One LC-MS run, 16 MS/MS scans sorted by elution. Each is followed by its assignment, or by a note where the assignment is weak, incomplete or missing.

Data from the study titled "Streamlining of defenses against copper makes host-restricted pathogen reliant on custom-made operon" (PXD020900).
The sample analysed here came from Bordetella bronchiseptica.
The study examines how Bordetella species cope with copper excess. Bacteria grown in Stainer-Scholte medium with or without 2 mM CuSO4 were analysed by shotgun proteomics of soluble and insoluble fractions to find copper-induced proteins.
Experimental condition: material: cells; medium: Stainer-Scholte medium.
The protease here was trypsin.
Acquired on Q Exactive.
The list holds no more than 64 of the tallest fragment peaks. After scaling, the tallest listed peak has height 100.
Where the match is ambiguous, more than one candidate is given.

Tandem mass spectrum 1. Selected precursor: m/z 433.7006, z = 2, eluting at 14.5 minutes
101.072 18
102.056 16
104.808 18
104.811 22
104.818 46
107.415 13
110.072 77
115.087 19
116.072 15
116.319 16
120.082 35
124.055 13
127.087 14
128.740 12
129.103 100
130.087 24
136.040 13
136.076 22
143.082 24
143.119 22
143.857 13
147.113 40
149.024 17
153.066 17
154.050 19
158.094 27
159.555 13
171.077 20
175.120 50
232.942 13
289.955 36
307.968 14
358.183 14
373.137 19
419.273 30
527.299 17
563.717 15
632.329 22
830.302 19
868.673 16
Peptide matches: unidentified

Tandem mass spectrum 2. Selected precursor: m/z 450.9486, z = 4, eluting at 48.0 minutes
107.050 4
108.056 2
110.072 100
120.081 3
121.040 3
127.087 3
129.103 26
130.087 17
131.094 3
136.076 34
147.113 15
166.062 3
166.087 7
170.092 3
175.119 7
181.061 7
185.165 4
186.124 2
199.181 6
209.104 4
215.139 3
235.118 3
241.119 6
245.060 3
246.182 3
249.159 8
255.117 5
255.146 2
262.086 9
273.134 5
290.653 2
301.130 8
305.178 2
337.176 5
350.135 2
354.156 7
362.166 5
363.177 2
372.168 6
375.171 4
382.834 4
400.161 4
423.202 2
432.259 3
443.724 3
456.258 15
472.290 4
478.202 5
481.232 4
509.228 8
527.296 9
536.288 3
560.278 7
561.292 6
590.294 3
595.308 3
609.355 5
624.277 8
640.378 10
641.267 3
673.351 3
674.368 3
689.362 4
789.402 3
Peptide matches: no confident match

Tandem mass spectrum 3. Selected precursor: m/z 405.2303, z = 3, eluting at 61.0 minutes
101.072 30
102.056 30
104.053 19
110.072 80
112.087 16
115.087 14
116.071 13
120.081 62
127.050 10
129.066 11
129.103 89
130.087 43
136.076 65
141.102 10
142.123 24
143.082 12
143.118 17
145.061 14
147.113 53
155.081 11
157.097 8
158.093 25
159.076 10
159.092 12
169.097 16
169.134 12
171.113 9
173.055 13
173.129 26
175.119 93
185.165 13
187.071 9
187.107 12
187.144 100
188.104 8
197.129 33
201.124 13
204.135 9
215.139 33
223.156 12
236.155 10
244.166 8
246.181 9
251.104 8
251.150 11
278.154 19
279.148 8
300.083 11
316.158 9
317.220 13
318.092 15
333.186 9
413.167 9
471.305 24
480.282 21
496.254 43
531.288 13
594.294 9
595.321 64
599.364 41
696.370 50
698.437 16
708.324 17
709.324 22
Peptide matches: unidentified

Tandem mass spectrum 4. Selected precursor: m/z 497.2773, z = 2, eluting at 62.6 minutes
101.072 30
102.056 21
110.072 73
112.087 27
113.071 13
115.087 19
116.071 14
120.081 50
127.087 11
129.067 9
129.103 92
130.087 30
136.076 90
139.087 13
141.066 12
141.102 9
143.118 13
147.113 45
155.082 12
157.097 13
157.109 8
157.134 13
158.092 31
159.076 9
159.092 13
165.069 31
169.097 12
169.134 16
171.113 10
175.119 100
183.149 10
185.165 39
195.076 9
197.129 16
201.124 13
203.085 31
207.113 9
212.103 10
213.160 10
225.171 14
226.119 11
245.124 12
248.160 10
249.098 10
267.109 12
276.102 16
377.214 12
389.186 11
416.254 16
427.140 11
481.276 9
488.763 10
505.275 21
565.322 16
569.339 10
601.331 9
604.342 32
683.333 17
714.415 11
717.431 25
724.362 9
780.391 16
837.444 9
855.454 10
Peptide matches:
1) RLLDAYSR, probability 80%
Annotated peaks:
y1	175.119
y6	724.362
y7	837.444
b5	569.339
y1-H2O	157.109
y1-NH3	158.092
y2-NH3	245.124
b4-NH3	481.276
precursor-NH3++	488.763
R-NH3 immonium	112.087
Y immonium	136.076

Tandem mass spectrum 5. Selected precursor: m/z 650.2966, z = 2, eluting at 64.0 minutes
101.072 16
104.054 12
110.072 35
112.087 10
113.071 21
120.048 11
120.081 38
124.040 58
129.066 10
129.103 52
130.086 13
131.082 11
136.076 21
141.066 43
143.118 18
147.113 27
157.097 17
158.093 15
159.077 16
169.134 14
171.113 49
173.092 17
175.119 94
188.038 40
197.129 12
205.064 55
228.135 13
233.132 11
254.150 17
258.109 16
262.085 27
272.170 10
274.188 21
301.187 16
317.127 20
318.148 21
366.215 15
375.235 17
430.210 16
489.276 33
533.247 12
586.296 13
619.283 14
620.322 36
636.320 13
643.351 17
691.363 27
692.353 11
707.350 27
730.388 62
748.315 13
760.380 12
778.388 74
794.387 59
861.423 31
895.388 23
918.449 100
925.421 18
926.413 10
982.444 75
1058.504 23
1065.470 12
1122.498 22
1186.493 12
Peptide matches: unidentified

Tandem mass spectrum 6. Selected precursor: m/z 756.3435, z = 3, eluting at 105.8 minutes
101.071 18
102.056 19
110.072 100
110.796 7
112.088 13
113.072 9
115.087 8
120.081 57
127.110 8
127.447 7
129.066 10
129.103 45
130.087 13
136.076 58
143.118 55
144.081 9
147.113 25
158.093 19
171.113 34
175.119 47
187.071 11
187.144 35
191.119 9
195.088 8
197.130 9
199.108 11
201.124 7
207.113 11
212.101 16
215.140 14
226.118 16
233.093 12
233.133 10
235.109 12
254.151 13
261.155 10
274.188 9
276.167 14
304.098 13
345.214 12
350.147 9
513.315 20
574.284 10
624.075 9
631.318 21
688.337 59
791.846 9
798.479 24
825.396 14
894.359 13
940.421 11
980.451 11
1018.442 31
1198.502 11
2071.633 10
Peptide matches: no peptide assigned

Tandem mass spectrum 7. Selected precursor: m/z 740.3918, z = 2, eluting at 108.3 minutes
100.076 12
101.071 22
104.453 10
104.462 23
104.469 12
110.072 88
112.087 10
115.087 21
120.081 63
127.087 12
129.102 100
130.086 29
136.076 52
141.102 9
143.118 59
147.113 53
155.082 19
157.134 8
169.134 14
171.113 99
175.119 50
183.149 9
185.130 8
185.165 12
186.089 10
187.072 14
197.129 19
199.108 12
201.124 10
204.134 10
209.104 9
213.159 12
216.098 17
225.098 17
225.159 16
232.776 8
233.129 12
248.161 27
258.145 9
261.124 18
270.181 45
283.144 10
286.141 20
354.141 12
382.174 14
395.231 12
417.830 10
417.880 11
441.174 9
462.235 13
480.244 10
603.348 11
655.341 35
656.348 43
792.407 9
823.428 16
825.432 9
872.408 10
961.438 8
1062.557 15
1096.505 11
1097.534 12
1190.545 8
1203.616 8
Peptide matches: no reliable match

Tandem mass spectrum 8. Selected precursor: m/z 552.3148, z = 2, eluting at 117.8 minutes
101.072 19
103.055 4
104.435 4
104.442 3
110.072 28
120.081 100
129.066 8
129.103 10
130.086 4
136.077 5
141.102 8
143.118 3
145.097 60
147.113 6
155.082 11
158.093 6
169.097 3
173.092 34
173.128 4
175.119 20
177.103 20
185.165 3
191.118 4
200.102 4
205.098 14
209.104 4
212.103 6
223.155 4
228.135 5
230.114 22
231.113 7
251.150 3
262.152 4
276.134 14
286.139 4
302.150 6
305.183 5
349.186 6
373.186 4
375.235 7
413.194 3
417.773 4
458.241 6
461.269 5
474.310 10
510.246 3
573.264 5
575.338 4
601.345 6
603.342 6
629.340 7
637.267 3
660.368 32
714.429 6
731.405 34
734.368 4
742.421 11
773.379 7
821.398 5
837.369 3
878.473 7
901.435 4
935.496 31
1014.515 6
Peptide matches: no reliable match

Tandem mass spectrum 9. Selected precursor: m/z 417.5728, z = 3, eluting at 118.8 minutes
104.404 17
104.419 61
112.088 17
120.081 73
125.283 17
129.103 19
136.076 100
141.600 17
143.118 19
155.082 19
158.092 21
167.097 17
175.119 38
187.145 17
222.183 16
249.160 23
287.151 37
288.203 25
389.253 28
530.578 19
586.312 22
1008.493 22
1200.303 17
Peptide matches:
1) FRPGQYLTLR, probability 85%
Molecular formula: C58H91N17O14; Precursor mass error: +2.7 ppm; Residues the ladder does not order: F1-Q5, Y6-L7
Annotated peaks:
y1	175.119
y2	288.203
y3	389.253
b5	586.312
y1-NH3	158.092
b2-NH3	287.151
internal PG	155.082
R-NH3 immonium	112.088
F immonium	120.081
Y immonium	136.076

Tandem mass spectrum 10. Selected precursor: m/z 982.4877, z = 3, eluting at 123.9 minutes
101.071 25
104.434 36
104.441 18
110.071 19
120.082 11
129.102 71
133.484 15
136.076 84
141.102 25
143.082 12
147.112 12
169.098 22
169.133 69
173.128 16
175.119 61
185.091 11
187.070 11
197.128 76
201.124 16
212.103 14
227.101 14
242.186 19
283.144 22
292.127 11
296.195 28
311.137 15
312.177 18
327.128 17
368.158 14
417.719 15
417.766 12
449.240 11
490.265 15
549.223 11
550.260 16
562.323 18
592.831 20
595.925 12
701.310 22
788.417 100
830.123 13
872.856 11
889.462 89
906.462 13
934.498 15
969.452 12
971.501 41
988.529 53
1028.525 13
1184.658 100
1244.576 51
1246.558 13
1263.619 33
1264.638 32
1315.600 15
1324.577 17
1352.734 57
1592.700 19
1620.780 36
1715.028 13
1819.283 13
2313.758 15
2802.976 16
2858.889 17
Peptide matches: no confident match

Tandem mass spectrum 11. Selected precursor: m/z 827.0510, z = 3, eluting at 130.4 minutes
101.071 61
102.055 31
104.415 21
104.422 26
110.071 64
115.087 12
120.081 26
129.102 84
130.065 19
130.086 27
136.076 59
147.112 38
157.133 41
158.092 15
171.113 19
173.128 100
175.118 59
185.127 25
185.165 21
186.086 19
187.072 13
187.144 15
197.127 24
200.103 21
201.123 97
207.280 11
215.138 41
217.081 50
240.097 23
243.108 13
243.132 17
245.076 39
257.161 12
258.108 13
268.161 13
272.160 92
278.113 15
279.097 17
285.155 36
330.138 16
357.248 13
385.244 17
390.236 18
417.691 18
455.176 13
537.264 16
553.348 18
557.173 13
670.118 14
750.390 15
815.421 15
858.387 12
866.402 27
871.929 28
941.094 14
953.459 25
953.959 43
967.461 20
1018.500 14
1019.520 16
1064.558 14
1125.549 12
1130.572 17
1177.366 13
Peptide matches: no reliable match

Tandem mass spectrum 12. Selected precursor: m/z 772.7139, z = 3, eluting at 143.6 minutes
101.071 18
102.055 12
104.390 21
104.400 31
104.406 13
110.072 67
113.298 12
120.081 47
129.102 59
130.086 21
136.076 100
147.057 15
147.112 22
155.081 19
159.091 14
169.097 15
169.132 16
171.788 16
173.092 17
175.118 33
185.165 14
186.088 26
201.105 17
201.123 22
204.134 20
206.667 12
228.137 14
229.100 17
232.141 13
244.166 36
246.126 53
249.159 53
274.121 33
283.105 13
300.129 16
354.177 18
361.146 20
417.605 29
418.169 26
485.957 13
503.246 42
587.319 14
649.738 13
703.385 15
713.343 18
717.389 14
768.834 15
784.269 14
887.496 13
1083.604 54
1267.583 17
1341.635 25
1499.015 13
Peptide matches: no reliable match

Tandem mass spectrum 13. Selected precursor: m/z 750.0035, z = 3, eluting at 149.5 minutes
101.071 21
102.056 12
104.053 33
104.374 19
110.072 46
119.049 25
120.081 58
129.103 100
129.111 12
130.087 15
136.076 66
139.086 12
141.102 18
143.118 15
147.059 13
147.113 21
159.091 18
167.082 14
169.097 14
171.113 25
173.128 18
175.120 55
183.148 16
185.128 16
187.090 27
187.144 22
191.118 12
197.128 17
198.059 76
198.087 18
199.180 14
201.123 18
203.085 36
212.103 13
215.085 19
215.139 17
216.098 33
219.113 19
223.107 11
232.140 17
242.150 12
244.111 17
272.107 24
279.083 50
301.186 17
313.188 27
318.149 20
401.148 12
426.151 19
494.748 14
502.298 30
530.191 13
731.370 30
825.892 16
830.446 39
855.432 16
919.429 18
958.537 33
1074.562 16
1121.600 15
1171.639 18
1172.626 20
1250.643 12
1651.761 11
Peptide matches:
1) MM(ox)FATPC(cam)EEYKVNEVVER, probability 20%
2) M(ox)MFATPC(cam)EEYKVNEVVER, probability 20%
Annotated peaks, assuming the first:
y1	175.120
y4	502.298
y13++	825.892
b2	279.083
b3	426.151
b2-CH4SO	215.085
E immonium	102.056
M immonium	104.053
F immonium	120.081
Y immonium	136.076

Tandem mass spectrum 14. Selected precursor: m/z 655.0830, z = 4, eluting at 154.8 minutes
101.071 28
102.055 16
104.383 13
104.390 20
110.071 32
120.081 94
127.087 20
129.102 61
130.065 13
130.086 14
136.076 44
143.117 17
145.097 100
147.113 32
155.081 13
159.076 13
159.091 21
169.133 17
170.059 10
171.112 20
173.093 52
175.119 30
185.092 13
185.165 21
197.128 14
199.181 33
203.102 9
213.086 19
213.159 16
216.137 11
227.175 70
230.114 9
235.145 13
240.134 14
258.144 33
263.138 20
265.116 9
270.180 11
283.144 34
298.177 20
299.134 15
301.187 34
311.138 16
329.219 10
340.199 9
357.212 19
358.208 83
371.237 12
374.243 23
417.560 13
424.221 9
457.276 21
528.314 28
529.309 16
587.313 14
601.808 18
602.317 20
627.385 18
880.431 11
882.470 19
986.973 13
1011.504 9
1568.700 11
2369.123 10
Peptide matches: no peptide assigned

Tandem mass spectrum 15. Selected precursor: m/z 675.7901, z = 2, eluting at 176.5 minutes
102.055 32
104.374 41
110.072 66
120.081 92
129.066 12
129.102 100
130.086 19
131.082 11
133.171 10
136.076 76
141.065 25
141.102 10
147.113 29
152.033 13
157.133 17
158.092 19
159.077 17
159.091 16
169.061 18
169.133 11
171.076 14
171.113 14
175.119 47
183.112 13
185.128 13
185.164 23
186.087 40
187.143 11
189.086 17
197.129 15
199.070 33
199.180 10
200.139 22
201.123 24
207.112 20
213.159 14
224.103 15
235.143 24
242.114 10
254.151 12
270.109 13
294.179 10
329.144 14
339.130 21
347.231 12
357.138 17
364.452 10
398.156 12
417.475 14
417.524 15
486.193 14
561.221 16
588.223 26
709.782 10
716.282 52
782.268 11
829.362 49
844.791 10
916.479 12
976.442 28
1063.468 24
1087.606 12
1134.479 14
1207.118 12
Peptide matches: no peptide assigned

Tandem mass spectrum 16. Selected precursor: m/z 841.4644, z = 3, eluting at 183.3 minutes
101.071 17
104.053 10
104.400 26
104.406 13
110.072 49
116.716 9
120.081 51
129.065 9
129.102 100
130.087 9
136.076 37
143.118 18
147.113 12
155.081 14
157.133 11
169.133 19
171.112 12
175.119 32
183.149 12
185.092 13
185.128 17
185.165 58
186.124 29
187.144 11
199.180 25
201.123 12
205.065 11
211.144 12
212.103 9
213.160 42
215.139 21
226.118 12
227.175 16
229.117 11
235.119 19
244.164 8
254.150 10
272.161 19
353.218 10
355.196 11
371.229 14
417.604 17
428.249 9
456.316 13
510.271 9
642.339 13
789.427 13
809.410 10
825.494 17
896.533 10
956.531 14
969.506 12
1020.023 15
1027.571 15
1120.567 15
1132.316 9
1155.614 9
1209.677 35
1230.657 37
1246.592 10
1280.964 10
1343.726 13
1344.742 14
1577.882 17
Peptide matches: unassigned